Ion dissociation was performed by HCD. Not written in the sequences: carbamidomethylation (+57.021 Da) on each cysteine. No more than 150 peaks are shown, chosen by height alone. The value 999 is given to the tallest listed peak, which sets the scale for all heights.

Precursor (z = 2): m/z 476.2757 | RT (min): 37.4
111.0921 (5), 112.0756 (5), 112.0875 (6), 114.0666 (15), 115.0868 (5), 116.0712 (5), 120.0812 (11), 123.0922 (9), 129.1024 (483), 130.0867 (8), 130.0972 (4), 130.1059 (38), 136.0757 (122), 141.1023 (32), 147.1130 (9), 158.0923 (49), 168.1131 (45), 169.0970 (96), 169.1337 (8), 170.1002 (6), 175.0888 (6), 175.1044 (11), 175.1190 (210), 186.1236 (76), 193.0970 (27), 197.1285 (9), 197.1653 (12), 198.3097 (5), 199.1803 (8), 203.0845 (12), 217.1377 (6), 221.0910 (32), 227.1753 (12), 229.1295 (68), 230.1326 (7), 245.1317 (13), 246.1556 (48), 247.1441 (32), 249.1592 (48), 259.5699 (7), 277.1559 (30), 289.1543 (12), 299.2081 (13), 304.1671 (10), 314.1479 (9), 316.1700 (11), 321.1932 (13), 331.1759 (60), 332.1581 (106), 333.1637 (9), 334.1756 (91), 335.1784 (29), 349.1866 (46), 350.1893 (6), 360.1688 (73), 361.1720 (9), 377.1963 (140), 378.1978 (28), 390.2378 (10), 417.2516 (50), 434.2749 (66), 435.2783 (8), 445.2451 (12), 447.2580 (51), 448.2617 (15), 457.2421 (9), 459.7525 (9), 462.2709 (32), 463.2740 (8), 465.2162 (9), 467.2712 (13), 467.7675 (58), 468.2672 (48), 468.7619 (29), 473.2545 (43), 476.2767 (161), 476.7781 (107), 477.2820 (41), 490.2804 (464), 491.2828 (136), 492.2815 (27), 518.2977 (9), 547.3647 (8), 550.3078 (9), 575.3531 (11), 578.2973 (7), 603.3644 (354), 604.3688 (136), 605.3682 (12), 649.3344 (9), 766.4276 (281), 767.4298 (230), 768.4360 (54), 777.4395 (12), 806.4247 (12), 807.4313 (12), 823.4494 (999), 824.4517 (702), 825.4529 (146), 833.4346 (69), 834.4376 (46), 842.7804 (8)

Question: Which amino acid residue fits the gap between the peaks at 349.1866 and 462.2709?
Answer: Taking the difference yields 113.0843, in agreement with leucine or isoleucine (L/I), residue mass 113.0841.

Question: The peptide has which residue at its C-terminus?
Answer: Arginine, symbol R.

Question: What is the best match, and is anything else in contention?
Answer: KGYILMAR (99%)

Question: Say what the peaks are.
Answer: 823.4494 = y7, 824.4517 = y7 iso1, 490.2804 = y4, 603.3644 = y5, 766.4276 = y6, 767.4298 = y6 iso1, 175.1190 = y1, 476.2767 = p++, 825.4529 = y7 iso2, 377.1963 = y3, 604.3688 = y5 iso1, 491.2828 = y4 iso1, 136.0757 = imm(Y), 476.7781 = p++ iso1, 332.1581 = b3-NH3, 169.0970 = b2-NH3, 334.1756 = internal GYI, 186.1236 = b2, 360.1688 = y3-NH3, 229.1295 = y2-NH3, 434.2749 = a4, 331.1759 = b3-H2O, 467.7675 = p-NH3++, 768.4360 = y6 iso2, 447.2580 = internal GYIL, 158.0923 = y1-NH3, 246.1556 = y2, 468.2672 = p-NH3++ iso1, 249.1592 = internal YI-CO, 349.1866 = b3, 168.1131 = b2-H2O, 473.2545 = y4-NH3, 477.2820 = p++ iso2, 462.2709 = b4, 221.0910 = internal GY, 277.1559 = internal YI, 335.1784 = internal GYI iso1, 378.1978 = y3 iso1, 193.0970 = internal GY-CO, 492.2815 = y4 iso2, 448.2617 = internal GYIL iso1, 467.2712 = p-H2O++, 321.1932 = a3, 245.1317 = internal LM, 445.2451 = b4-NH3, 806.4247 = y7-NH3, 605.3682 = y5 iso2, 807.4313 = y7-NH3 iso1, 203.0845 = internal MA, 777.4395 = b7, 227.1753 = internal IL, 575.3531 = b5, 316.1700 = internal LMA, 390.2378 = internal YIL, 333.1637 = b3-NH3 iso1, 361.1720 = y3-NH3 iso1, 435.2783 = a4 iso1, 463.2740 = b4 iso1, 199.1803 = internal IL-CO, 230.1326 = y2-NH3 iso1, 350.1893 = b3 iso1, 170.1002 = b2-NH3 iso1, 112.0875 = imm(R-NH3), 217.1377 = internal LM-CO, 175.0888 = internal MA-CO

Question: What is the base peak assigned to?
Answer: m/z 823.4494 represents y7, namely the last 7 residues (GYILMAR), charge 1+.

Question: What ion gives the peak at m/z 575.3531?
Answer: m/z 575.3531 is identified as b5, representing the first 5 residues (KGYIL), charge 1+.

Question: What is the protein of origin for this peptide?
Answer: Cathepsin K (CTSK, P43235), residues 305 to 312.

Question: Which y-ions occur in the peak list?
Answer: y1, y2, y3, y4, y5, y6 and y7.